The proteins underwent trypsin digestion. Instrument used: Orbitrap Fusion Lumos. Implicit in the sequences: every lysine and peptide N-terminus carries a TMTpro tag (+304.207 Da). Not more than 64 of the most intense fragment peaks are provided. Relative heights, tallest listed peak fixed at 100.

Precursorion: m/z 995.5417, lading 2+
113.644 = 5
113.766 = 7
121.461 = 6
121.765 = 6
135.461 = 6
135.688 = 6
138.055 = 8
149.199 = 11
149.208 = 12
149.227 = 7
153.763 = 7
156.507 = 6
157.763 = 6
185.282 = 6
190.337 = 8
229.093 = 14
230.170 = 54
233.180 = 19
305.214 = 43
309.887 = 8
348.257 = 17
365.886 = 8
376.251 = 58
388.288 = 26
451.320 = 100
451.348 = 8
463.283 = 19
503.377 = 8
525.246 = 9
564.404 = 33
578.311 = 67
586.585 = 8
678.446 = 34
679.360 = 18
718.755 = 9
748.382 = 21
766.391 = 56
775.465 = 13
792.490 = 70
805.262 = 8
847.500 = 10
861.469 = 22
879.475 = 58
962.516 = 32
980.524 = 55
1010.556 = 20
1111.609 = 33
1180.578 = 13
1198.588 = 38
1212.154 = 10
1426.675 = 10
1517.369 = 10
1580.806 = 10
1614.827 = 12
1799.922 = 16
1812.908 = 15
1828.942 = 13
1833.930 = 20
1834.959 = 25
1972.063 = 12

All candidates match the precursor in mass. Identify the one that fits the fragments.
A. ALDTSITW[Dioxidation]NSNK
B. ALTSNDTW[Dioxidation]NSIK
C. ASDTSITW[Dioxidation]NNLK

ASDTSITW[Dioxidation]NNLK (C).

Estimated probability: 90%
Explained peaks:
| m/z | ion |
|---|---|
| 229.093 | internal NN |
| 305.214 | cleaved tag |
| 348.257 | a1 |
| 376.251 | b1 |
| 451.320 | y1 |
| 463.283 | b2 |
| 564.404 | y2 |
| 578.311 | b3 |
| 678.446 | y3 |
| 679.360 | b4 |
| 748.382 | b5-18 |
| 766.391 | b5 |
| 775.465 | y4-17 |
| 792.490 | y4 |
| 861.469 | b6-18 |
| 879.475 | b6 |
| 962.516 | b7-18 |
| 980.524 | b7 |
| 1010.556 | y5 |
| 1111.609 | y6 |
| 1180.578 | b8-18 |
| 1198.588 | b8 |
| 1426.675 | b10 |
| 1614.827 | y11 |